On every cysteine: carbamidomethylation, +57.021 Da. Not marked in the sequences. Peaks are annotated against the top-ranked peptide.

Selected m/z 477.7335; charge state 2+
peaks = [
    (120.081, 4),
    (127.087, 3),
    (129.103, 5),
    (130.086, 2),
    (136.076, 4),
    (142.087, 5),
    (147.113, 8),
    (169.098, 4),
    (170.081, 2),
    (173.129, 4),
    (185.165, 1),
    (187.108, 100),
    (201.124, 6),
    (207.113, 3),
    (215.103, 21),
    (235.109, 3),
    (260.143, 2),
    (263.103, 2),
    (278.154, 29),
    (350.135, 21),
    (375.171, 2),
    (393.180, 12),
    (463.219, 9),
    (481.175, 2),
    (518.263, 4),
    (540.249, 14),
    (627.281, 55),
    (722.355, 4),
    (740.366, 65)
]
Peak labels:
  147.11 y1
  278.15 y2
  393.18 y3
  540.25 y4
  627.28 y5
  740.37 y6
  215.10 b2
  129.10 y1-18
  130.09 y1-17
  260.14 y2-18
  375.17 y3-18
  722.36 y6-18
  187.11 a2
  173.13 int IS-28
  201.12 int IS
  207.11 int SF-28
  235.11 int SF
  263.10 int FD
  350.14 int SFD
  463.22 int ISFD
  481.18 int SFDM
  120.08 F immonium
Proposed peptide: DVISFDMK, secure
Modified residues: none | Formula: C42H67N9O14S | Monoisotopic mass: 953.4528 Da | Error: -0.4 ppm | Intensity explained: 94% | Backbone bonds with an ion: 6 of 7 | Order taken from the database: D1-V2

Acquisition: The study covers Spodoptera frugiperda and Trichoplusia ni. Recorded for this sample: strain: High Five; material: cells; extract: tryptic peptides, high pH reversed-phase prefractionated; method: MaxQuant Andromeda peak list, HCD FTMS. Enzymatic digestion was performed using trypsin. The software merged each recognised isotope cluster into one peak at charge 1.